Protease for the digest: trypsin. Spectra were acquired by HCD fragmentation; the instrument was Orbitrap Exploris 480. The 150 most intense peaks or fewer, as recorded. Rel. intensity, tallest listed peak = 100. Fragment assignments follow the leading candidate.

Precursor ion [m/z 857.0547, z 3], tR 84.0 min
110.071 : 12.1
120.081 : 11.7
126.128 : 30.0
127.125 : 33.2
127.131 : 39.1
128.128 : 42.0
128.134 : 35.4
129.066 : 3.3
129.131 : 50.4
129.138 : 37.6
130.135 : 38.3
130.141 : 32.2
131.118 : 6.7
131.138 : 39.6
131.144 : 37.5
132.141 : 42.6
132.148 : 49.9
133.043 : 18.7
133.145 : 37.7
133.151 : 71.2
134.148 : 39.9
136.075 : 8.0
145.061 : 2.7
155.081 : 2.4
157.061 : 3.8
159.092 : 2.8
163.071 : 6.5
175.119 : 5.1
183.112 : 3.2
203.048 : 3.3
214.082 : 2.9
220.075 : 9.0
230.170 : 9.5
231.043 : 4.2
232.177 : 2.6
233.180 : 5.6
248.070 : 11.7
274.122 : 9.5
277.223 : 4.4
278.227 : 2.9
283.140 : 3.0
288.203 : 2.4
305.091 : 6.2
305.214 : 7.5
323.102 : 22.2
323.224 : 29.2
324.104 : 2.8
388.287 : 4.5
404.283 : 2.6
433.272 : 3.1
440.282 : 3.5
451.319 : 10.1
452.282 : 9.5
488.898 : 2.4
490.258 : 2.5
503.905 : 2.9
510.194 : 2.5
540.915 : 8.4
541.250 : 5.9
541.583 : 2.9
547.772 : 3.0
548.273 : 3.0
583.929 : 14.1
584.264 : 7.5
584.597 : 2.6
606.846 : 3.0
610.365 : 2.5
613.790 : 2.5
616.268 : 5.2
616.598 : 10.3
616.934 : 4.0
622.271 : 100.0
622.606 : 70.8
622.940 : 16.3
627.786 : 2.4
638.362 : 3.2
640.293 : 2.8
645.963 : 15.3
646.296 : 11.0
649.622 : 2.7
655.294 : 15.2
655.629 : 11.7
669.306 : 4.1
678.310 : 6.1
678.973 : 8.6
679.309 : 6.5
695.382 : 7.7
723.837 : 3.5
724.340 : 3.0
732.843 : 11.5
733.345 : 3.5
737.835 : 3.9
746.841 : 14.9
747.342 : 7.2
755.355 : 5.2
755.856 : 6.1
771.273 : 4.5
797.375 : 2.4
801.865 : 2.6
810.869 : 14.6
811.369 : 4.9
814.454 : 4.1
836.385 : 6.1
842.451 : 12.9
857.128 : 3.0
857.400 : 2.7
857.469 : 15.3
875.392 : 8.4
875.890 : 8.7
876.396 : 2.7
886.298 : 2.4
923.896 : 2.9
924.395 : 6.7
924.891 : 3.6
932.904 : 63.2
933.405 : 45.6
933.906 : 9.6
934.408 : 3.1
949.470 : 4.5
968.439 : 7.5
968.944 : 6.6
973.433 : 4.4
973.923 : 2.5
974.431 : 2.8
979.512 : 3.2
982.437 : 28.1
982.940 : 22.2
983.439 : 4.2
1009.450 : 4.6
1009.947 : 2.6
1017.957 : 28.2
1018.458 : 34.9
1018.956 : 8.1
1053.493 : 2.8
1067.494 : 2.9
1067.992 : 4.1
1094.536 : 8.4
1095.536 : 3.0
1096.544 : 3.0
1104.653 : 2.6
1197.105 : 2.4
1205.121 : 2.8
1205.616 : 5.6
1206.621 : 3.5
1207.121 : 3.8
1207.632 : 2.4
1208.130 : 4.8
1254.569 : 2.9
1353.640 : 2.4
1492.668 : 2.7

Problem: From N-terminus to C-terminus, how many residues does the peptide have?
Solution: Residues: 19.

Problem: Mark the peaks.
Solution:
- 163.071: y2
- 323.102: y3
- 452.282: b1
- 638.362: b2
- 695.382: b3
- 842.451: b4
- 979.512: b5
- 490.258: b5 2+
- 1094.536: b6
- 547.772: b6 2+
- 1254.569: b7
- 627.786: b7 2+
- 678.310: b8 2+
- 1492.668: b9
- 746.841: b9 2+
- 810.869: b10 2+
- 875.392: b11 2+
- 932.904: b12 2+
- 982.437: b13 2+
- 1017.957: b14 2+
- 1067.494: b15 2+
- 145.061: y2-H2O
- 305.091: y3-H2O
- 669.306: b8-H2O 2+
- 737.835: b9-H2O 2+
- 801.865: b10-H2O 2+
- 923.896: b12-H2O 2+
- 924.395: b12-NH3 2+
- 973.433: b13-H2O 2+
- 973.923: b13-NH3 2+
- 1009.450: b14-NH3 2+
- 610.365: a2
- 814.454: a4
- 220.075: internal C(cam)S-CO
- 248.070: internal C(cam)S
- 274.122: internal IC(cam)
- 510.194: internal HQED
- 110.071: immonium H
- 120.081: immonium F
- 133.043: immonium C(cam)
- 159.092: immonium W
- 305.214: tag ion
- 126.128: reporter
- 127.125: reporter
- 127.131: reporter
- 128.128: reporter
- 128.134: reporter
- 129.131: reporter
- 129.138: reporter
- 130.135: reporter
- 130.141: reporter
- 131.138: reporter
- 131.144: reporter
- 132.141: reporter
- 132.148: reporter
- 133.145: reporter
- 133.151: reporter
- 134.148: reporter
- 324.104: y3 isotope
- 548.273: b6 2+ isotope
- 747.342: b9 2+ isotope
- 811.369: b10 2+ isotope
- 875.890: b11 2+ isotope
- 876.396: b11 2+ 2nd isotope
- 924.891: b12-NH3 2+ isotope
- 933.405: b12 2+ isotope
- 933.906: b12 2+ 2nd isotope
- 934.408: b12 2+ 3rd isotope
- 974.431: b13-NH3 2+ isotope
- 982.940: b13 2+ isotope
- 983.439: b13 2+ 2nd isotope
- 1009.947: b14-NH3 2+ isotope
- 1018.458: b14 2+ isotope
- 1018.956: b14 2+ 2nd isotope
- 1067.992: b15 2+ isotope
- 1095.536: b6 isotope
- 1096.544: b6 2nd isotope

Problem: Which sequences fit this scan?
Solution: (tmtpro)-FWGFHDC(cam)THQEDVAVIC(cam)SG [0.99]